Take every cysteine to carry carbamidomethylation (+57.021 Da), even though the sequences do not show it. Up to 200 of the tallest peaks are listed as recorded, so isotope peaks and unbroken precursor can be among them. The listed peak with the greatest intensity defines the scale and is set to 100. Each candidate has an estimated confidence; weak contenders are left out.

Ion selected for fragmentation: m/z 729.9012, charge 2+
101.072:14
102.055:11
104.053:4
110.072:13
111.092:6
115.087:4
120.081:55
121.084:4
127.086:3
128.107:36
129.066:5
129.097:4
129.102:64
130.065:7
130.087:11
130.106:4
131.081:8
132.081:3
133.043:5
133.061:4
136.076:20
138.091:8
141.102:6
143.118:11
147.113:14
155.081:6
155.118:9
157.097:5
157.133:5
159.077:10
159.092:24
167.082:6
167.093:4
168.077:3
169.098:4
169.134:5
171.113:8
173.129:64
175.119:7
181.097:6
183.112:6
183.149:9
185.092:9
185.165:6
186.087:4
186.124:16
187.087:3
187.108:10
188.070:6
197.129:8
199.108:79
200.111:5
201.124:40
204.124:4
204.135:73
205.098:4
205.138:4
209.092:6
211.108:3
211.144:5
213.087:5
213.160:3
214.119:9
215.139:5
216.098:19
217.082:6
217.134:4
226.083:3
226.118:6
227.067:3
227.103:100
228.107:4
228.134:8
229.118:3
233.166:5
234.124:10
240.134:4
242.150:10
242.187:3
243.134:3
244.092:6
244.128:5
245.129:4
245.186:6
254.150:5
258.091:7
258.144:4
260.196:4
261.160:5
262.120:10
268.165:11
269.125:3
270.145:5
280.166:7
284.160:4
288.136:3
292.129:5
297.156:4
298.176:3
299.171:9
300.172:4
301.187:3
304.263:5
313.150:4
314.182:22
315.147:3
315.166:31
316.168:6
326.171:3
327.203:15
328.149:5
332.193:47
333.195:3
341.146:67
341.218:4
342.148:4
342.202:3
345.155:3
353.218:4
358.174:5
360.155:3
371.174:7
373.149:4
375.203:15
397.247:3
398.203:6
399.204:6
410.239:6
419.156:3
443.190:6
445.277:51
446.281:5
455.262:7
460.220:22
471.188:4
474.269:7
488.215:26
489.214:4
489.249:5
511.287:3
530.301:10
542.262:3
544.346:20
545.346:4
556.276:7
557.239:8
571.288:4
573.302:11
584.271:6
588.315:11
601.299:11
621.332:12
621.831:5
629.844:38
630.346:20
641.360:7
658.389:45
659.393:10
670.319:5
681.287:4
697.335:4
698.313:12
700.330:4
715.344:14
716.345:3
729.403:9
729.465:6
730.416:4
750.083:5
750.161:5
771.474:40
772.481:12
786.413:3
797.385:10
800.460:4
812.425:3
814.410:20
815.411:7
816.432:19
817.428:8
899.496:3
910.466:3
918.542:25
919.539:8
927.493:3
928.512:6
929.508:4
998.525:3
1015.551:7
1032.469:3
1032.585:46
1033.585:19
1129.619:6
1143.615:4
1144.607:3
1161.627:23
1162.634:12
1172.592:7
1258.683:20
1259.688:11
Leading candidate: VTPENFLNVLQGK
Confidence: 99%
PTMs: none; Calculated mass: 1457.7878 Da; Order not fixed by the main ion series: V1-T2
Marked peaks:
- 101.072: Q immonium
- 102.055: E immonium
- 120.081: F immonium
- 121.084: F immonium M+1
- 129.102: y1-H2O
- 130.087: y1-NH3
- 130.106: y1-H2O M+1
- 147.113: y1
- 171.113: int TP-CO
- 173.129: a2
- 181.097: int TP-H2O
- 183.112: b2-H2O
- 185.165: int VL-CO
- 186.087: int QG
- 186.124: y2-H2O
- 187.108: y2-NH3
- 199.108: int TP
- 200.111: int TP M+1
- 201.124: b2
- 204.135: y2
- 205.138: y2 M+1
- 209.092: int PE-H2O
- 213.160: int VL
- 214.119: int NV
- 216.098: int EN-CO
- 226.083: int EN-H2O
- 227.103: int PE
- 228.107: int PE M+1
- 228.134: int LN
- 233.166: int FL-CO
- 234.124: int NF-CO
- 242.150: int LQ
- 244.092: int EN
- 261.160: int FL
- 262.120: int NF
- 280.166: b3-H2O
- 298.176: b3
- 299.171: int LQG
- 300.172: int LQG M+1
- 314.182: y3-H2O
- 315.166: y3-NH3
- 316.168: y3-NH3 M+1
- 327.203: int LNV
- 328.149: int TPE
- 332.193: y3
- 333.195: y3 M+1
- 341.146: int PEN
- 341.218: int VLQ
- 342.148: int PEN M+1
- 375.203: int NFL
- 445.277: y4
- 446.281: y4 M+1
- 455.262: int NVLQ
- 474.269: int FLNV
- 488.215: int PENF
- 489.214: int PENF M+1
- 489.249: int NFLN
- 544.346: y5
- 545.346: y5 M+1
- 601.299: int PENFL
- 621.332: y11-NH3++
- 621.831: y11-NH3++ M+1
- 629.844: y11++
- 630.346: y11++ M+1
- 641.360: y6-NH3
- 658.389: y6
- 659.393: y6 M+1
- 670.319: b6-H2O
- 715.344: int PENFLN
- 716.345: int PENFLN M+1
- 771.474: y7
- 772.481: y7 M+1
- 918.542: y8
- 919.539: y8 M+1
- 1015.551: y9-NH3
- 1032.585: y9
- 1033.585: y9 M+1
- 1143.615: y10-H2O
- 1161.627: y10
- 1162.634: y10 M+1
- 1258.683: y11
- 1259.688: y11 M+1

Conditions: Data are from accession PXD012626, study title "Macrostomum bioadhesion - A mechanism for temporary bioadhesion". The sample was sourced from Macrostomum lignano. Conditions of this sample: strain: DV1. Protease used: trypsin. Instrument used: Q Exactive. Fragmentation used: HCD.